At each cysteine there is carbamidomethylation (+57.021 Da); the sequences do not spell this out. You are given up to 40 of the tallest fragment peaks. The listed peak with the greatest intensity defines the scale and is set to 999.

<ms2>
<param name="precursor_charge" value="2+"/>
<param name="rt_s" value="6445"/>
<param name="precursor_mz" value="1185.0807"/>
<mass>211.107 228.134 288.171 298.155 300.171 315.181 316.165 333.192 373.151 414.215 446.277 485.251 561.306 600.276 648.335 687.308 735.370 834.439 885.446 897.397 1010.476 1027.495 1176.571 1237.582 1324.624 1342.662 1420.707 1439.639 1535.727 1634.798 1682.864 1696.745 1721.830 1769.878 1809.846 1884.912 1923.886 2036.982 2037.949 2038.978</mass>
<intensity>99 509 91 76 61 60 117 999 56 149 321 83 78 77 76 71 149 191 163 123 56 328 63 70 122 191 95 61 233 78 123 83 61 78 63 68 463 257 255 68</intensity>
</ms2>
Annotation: y2 333.192; y3 446.277; y4 561.306; y5 648.335; y6 735.370; y7 834.439; y12 1342.662; y15 1682.864; y16 1769.878; y16++ 885.446; y17 1884.912; b2 228.134; b3 414.215; b4 485.251; b5 600.276; b6 687.308; b9 1027.495; b13 1420.707; b14 1535.727; b15 1634.798; b16 1721.830; b18 1923.886; b19 2036.982; y2-H2O 315.181; y2-NH3 316.165; b2-NH3 211.107; b9-NH3 1010.476; precursor-NH3++ 1176.571; int IW 300.171; int WAD 373.151
Possible sequences:
1) VQWADSPSRPPAQDVSSDIWK (prob. 99%)
Mods: none; Calculated mass: 2368.1448 Da; Mass error: +0.9 ppm; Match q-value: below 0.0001; Residues the ladder does not order: V1-Q2, P7-R9, P10-Q13, W20-K21

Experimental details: The study covers Leishmania tarentolae and Trypanosoma cruzi cruzi. Digestion enzyme: trypsin. How were the spectra acquired? On Q Exactive, using HCD.